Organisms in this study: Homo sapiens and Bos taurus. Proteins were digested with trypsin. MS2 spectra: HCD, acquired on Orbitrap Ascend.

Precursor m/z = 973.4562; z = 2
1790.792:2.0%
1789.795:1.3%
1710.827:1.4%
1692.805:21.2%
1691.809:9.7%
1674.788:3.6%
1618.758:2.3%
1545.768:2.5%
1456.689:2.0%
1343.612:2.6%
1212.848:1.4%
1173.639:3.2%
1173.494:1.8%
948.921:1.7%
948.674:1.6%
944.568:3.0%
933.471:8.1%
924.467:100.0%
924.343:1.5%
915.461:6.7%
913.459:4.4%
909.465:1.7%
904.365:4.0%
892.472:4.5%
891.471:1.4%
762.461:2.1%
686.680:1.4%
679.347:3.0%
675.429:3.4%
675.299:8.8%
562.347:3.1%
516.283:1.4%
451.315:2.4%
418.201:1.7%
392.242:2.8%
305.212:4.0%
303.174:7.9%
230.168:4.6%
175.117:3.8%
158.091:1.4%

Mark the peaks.
158.091 y1-NH3 | 175.117 y1 | 303.174 y3 | 305.212 cleaved tag | 392.242 b1 | 418.201 y4 | 562.347 b3 | 675.299 y6 | 675.429 b4 | 762.461 b5 | 904.365 y9 | 924.467 prec-H3PO4++ | 944.568 b7-H3PO4 | 1173.494 y12-H3PO4 | 1173.639 b10-H3PO4 | 1343.612 y14-H3PO4 | 1456.689 y15-H3PO4 | 1545.768 b13-H3PO4

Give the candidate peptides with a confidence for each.
(tmtpro)-SLGLSLS(ph)GGDQEDAGR
Certainty: 0.95

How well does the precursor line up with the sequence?
m/z (calc) = 973.4630; error = -7.0 ppm.

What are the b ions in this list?
b1, b3, b4 and b5.

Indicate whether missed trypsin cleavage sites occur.
It has none.